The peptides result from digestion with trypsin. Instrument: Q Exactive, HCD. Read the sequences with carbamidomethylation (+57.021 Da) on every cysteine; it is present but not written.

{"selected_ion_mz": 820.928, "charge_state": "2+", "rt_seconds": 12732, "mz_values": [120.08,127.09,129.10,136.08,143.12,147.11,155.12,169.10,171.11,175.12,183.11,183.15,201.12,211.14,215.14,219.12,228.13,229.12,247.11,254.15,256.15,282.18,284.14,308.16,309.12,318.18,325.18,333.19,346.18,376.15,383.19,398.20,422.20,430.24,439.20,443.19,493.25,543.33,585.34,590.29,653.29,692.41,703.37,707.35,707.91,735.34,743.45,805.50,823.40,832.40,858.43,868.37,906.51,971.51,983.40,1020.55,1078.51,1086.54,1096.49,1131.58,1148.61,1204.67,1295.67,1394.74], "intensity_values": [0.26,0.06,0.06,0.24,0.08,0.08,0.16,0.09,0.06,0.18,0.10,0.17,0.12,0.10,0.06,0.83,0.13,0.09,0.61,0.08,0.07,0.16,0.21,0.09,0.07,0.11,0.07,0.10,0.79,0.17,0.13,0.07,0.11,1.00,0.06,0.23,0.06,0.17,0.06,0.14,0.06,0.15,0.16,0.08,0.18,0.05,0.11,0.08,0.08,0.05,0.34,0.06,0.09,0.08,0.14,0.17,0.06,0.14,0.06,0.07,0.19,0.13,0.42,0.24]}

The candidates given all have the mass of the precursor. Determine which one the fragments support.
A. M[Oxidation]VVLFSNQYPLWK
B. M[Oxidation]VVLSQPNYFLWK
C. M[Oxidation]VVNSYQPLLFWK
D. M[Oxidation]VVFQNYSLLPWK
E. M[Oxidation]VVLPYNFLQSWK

D
Matched b and y ions per candidate: 7 for A, 6 for B, 6 for C, 14 for D and 6 for E.

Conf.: 99%
Peaks accounted for: 120.08 (imm. F) | 129.10 (y1-H2O) | 136.08 (imm. Y) | 147.11 (y1) | 183.11 (b2-CH4SO) | 183.15 (internal LP-CO) | 201.12 (internal SL) | 211.14 (internal LP) | 219.12 (a2) | 247.11 (b2) | 256.15 (internal PW-CO) | 282.18 (b3-CH4SO) | 284.14 (internal PW) | 318.18 (a3) | 333.19 (y2) | 346.18 (b3) | 430.24 (y3) | 493.25 (b4) | 543.33 (y4) | 707.35 (a6) | 735.34 (b6) | 743.45 (y6) | 906.51 (y7) | 1020.55 (y8) | 1131.58 (y9-NH3) | 1148.61 (y9) | 1295.67 (y10) | 1394.74 (y11)